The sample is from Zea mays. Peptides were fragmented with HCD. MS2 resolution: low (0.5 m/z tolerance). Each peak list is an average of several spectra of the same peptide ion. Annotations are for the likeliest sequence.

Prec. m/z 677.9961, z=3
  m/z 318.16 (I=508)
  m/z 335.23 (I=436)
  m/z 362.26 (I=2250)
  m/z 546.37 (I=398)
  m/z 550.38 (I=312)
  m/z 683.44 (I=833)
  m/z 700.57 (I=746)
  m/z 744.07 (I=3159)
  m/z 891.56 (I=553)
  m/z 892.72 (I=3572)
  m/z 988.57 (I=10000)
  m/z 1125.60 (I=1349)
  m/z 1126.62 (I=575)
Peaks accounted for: y2 = 335.23, y7 = 891.56, y8 = 988.57, y9 = 1125.60, y11(2+) = 700.57, y12(2+) = 744.07, y15(2+) = 892.72, b3 = 362.26, b5 = 546.37, y2-NH3 = 318.16, y9 isotope = 1126.62
Peptide call: TFLIASNC(cam)HPQTIDVC(cam)R, probability 0.99
Cleavages seen: 8 of 16